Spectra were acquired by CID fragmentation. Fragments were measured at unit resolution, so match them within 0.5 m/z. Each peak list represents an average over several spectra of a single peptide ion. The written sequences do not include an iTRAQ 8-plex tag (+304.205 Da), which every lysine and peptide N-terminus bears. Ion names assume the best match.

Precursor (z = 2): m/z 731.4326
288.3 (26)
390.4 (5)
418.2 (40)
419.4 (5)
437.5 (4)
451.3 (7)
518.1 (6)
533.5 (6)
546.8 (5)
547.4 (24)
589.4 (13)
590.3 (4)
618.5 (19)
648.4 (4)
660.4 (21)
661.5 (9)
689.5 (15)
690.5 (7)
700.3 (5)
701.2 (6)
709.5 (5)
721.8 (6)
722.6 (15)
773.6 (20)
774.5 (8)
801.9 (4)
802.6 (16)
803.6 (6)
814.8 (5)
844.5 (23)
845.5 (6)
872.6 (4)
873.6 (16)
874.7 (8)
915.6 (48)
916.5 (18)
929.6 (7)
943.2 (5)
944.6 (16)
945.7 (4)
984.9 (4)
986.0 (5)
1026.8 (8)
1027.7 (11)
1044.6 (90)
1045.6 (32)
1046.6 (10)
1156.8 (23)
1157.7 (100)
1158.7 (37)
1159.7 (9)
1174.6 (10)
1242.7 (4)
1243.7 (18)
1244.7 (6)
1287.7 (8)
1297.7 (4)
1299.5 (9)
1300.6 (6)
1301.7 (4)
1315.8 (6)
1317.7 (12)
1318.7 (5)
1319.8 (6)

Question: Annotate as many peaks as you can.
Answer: 288.3 y2; 390.4 a1; 418.2 b1; 547.4 b2; 589.4 y5; 590.3 y5 M+1; 618.5 b3; 660.4 y6; 689.5 b4; 690.5 b4 M+1; 722.6 prec-18^2+; 773.6 y7; 774.5 y7 M+1; 802.6 b5; 803.6 b5 M+1; 844.5 y8; 845.5 y8 M+1; 873.6 b6; 874.7 b6 M+1; 915.6 y9; 916.5 y9 M+1; 944.6 b7; 945.7 b7 M+1; 1027.7 b8-18; 1044.6 y10; 1045.6 y10 M+1; 1156.8 b9-18; 1287.7 b10

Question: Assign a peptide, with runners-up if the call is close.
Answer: LEAALAATEIR (confidence 99%)

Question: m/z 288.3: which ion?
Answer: m/z: 288.3 | Ion: y2 | Description: the last 2 residues (IR), charge 1+

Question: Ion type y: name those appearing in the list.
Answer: y2, y5, y6, y7, y8, y9 and y10.